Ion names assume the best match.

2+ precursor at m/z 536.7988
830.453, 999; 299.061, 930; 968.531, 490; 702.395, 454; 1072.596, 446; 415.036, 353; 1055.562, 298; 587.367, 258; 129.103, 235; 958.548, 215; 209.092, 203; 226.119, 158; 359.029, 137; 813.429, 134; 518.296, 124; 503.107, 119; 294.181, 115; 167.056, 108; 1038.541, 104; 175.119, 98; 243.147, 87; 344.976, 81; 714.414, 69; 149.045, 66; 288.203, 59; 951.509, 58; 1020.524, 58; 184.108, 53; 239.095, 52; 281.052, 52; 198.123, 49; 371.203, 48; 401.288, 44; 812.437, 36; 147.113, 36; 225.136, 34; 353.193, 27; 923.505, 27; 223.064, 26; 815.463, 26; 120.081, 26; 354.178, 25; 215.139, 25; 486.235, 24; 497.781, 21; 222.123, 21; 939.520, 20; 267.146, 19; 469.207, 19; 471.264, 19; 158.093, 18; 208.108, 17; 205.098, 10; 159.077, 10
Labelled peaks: 175.119 y1 +R, 288.203 y2 +L, 401.288 y3 +L, 587.367 y4 +W, 702.395 y5 +D, 830.453 y6 +Q, 958.548 y7 +K, 243.147 b2 +NK, 371.203 b3 +Q, 486.235 b4 +D, 158.093 y1-NH3, 812.437 y6-H2O, 813.429 y6-NH3, 471.264 y7-NH3^2+, 225.136 b2-H2O, 226.119 b2-NH3, 353.193 b3-H2O, 354.178 b3-NH3, 469.207 b4-NH3, 1072.596 parent
Hits:
  NKQDWLLR (confidence 0.99)
PTMs: none | Elemental formula: C48H77N15O13 | Precursor mass error: +0.5 ppm | Share of listed intensity explained: 44% | Cleavages seen: 7 of 7 | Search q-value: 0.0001 | Measured neutral mass: 1071.583 Da | Order not fixed by the main ion series: none

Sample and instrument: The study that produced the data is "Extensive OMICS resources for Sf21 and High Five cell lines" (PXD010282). Organisms in this study: Spodoptera frugiperda and Trichoplusia ni. Conditions of this sample: strain: High Five; material: cells; extract: tryptic peptides, high pH reversed-phase prefractionated; method: MaxQuant Andromeda peak list, HCD FTMS. Digestion enzyme: trypsin. Charge deconvolution was applied to those fragments whose charge was readable.